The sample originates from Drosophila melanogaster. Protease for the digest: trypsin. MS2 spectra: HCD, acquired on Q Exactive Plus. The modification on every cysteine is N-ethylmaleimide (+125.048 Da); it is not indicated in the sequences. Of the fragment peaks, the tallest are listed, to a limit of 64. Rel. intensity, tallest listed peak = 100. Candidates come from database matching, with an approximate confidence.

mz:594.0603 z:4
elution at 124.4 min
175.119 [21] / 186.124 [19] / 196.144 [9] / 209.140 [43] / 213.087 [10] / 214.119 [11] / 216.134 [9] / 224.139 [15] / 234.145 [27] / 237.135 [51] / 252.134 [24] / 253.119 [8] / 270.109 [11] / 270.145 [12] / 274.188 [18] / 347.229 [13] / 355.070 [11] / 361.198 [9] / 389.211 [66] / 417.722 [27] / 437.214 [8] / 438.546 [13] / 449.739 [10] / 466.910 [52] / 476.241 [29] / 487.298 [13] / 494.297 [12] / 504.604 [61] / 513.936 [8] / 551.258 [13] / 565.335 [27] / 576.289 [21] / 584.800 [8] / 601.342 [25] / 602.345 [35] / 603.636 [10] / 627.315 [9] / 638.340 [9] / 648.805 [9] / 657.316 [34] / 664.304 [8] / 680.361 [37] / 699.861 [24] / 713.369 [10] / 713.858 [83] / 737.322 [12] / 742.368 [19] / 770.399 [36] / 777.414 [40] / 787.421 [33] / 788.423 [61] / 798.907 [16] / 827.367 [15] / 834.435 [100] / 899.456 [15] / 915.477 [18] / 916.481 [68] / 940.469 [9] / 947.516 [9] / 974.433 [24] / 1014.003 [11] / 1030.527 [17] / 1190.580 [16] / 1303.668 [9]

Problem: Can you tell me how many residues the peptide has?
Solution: Residue count: 21.

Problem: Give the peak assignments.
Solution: 234.145: y2 +SK | 347.229: y3 +I | 494.297: y4 +F | 565.335: y5 +A | 680.361: y6 +D | 777.414: y7 +P | 389.211: y7++ | 834.435: y8 +G | 417.722: y8++ | 947.516: y9 +I | 237.135: b2 +HV | 437.214: b4 +AE | 551.258: b5 +N | 737.322: b7 +AD | 657.316: b11++ | 438.546: b11+++ | 713.858: b12++ +L | 476.241: b12+++ | 770.399: b13++ +I | 513.936: b13+++ | 798.907: b14++ +G | 603.636: b16+++ +PD | 940.469: b17++ +A | 627.315: b17+++ | 1014.003: b18++ +F | 216.134: y2-H2O | 648.805: b11-NH3++ | 209.140: a2 | 213.087: internal-PD | 270.109: internal-GPD

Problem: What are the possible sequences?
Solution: HVAENADKRYELIGPDAFISK (99%)

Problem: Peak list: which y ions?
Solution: y2, y3, y4, y5, y6, y7, y8 and y9.